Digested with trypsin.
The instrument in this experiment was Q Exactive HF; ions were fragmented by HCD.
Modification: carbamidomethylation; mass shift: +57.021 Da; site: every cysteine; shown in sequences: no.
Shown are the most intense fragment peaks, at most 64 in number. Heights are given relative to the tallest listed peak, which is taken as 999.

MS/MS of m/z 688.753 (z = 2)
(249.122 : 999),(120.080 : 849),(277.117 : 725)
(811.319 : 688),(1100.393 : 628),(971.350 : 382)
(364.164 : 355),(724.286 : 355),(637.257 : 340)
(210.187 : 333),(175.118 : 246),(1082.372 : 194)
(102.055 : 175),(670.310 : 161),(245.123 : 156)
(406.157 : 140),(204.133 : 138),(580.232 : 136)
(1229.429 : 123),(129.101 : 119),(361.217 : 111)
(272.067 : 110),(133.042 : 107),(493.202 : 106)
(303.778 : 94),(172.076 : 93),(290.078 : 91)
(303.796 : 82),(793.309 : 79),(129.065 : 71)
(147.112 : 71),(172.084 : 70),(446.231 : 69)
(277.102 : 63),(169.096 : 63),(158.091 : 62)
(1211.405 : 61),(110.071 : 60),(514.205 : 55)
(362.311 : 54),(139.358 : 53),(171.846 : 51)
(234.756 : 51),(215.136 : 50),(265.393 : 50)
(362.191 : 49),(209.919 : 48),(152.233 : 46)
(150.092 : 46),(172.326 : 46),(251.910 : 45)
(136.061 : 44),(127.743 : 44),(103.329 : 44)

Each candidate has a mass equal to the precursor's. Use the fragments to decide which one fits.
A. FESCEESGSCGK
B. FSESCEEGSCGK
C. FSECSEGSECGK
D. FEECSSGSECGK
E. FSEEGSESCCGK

Best fit: D
The b and y ions that match come to 7 for A, 5 for B, 7 for C, 13 for D and 6 for E.

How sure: 0.99
Peak labels: a_2 (249.122), imm F (120.080), b_2 (277.117), y_8 (811.319), y_10 (1100.393), y_9 (971.350), y_3 (364.164), y_7 (724.286), y_6 (637.257), y_10-H2O (1082.372), imm E (102.055), b_3 (406.157), y_2 (204.133), y_5 (580.232), y_11 (1229.429), y_1-H2O (129.101), int(EC-H2O) (272.067), imm C(cam) (133.042), y_4 (493.202), int(EC) (290.078), y_8-H2O (793.309), y_1 (147.112)